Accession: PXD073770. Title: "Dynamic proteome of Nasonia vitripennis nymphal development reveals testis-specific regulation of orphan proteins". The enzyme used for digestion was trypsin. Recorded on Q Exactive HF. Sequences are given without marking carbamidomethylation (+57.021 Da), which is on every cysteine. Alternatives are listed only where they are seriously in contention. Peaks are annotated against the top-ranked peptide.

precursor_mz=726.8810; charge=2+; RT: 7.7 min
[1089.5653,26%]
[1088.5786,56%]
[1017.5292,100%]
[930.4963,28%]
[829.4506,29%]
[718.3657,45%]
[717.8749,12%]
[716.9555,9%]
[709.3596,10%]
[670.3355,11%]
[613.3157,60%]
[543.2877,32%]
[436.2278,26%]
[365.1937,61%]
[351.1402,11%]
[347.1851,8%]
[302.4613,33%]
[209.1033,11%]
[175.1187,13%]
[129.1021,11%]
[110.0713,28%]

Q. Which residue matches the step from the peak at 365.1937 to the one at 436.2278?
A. A gap of 71.0341 fits alanine (A), residue mass 71.0371.

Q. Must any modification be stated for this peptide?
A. No, there is none to report.

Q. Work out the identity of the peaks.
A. y1+ 175.1187; y5+ 543.2877; y8+ 829.4506; y9+ 930.4963; y10+ 1017.5292; y12++ 613.3157; y13++ 670.3355; b3+ 365.1937; b4+ 436.2278; b3-H2O+ 347.1851; precursor-H2O++ 717.8749; precursor-NH3++ 718.3657; int(HA) 209.1033; imm H 110.0713

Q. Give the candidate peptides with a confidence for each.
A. LNHASTTGKPAAER
Assignment confidence: confident
Alternatives: none

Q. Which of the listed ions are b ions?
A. b3 and b4.

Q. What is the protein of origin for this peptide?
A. tRNA selenocysteine-associated protein 1 (100113884, A0A7M7G596), residues 86 to 99.

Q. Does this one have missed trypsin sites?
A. Missed sites: 0.

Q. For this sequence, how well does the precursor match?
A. By calculation the m/z is 726.8813, which means an error of -0.4 ppm.